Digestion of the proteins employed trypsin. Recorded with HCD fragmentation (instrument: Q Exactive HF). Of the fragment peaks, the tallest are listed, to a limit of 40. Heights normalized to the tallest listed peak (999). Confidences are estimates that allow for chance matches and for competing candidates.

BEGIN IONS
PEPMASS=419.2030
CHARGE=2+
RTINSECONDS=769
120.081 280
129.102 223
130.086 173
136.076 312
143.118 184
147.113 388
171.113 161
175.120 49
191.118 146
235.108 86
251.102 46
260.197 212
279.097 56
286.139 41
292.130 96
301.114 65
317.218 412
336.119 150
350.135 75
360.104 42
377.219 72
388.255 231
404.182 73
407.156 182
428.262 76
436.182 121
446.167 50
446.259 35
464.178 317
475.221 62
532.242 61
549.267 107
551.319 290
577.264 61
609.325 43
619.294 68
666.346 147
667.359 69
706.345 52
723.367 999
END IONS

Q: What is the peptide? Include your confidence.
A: AFEDDIK (highly likely, 90%)

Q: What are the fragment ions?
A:
147.113,y1
120.081,F immonium
129.102,y1-H2O
260.197,y2
130.086,y1-NH3
191.118,a2
619.294,y5
360.104,EDD internal

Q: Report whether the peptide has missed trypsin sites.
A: Zero missed sites.

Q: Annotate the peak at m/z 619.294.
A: The annotation at m/z 619.294 is y5, which stands for the last 5 residues (EDDIK), charge 1+.

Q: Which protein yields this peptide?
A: Nuclear cap-binding protein complex subunit 1 (STO1, P34160), residues 52 to 58.

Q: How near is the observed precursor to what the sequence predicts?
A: The m/z should be 419.2031 in theory, so the error is -0.2 ppm.